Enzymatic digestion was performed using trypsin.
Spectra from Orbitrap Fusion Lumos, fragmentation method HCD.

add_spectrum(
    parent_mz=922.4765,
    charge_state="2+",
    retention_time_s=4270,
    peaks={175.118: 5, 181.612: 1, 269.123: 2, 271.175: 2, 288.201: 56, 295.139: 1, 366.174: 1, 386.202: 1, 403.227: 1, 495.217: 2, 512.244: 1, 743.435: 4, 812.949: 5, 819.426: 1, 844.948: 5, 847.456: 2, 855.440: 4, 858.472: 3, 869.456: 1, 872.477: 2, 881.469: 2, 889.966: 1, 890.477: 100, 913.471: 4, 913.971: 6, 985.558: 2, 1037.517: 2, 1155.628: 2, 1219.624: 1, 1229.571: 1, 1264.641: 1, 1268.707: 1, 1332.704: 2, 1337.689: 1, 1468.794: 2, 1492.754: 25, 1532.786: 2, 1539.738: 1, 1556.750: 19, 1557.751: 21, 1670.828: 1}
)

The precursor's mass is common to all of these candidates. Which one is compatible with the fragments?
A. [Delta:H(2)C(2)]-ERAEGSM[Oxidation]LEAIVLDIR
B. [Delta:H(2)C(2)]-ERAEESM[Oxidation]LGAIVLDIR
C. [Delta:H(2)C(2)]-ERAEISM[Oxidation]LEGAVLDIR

[Delta:H(2)C(2)]-ERAEISM[Oxidation]LEGAVLDIR, listed as C.

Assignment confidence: 90%
Fragment matches: y1 at 175.118, y2 at 288.201, y3 at 403.227, y7 at 743.435, y8 at 872.477, y9 at 985.558, y11 at 1219.624, y12 at 1332.704, y14 at 1532.786, y15^2 at 844.948, b4 at 512.244, b11 at 1229.571, b14 at 1556.750, y2-17 at 271.175, y3-17 at 386.202, y11-64 at 1155.628, y12-64 at 1268.707, y14-64 at 1468.794, y15-64^2 at 812.949, b2-17 at 295.139, b3-17 at 366.174, b4-17 at 495.217, b9-64 at 1037.517, b12-64 at 1264.641, b14-64 at 1492.754, prec-64^2 at 890.477, prec-18^2 at 913.471, prec-17^2 at 913.971, b14 13C at 1557.751